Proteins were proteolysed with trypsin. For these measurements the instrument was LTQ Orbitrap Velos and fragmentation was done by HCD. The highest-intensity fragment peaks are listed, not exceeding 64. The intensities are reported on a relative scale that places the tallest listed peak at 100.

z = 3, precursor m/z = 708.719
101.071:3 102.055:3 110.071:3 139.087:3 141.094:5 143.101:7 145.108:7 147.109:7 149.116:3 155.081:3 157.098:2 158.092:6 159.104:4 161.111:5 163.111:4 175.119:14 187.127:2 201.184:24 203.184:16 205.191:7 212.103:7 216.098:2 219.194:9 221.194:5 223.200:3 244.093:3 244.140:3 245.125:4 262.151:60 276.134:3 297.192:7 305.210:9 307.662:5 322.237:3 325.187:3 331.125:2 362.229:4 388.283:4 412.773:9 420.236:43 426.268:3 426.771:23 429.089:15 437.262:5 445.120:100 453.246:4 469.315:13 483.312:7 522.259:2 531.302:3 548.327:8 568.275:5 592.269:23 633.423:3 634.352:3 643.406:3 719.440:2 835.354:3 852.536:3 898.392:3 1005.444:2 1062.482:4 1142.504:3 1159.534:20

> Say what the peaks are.
175.119 -> y_1 +R, 262.151 -> y_2 +S, 592.269 -> y_5 +SQD, 835.354 -> y_7 +QD, 1062.482 -> y_10 +GGL, 1159.534 -> y_11 +P, 420.236 -> b_1 +[+304.2054]-D, 852.536 -> b_2 +K[+304.2054], 426.771 -> b_2^2, 483.312 -> b_3^2 +I, 158.092 -> y_1-17, 244.140 -> y_2-18, 245.125 -> y_2-17, 1142.504 -> y_11-17, 212.103 -> int. PGG, 325.187 -> int. IPGG, 331.125 -> int. QDS, 453.246 -> int. PGGLQ, 568.275 -> int. PGGLQD, 101.071 -> imm(Q), 305.210 -> whole tag

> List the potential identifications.
[+304.2054]-DK[+304.2054]IPGGLQDSQDSR [very high]

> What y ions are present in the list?
y1, y2, y5, y7, y10 and y11.

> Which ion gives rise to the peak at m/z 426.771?
mz=426.771; ion=b_2^2; description=the first 2 residues (DK), charge 2+

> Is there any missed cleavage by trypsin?
Missed cleavage count: 1; located after K2.

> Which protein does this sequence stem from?
YLP motif-containing protein 1 (Ylpm1, A0A0G2JYQ3, Rattus norvegicus), residues 1075 to 1088.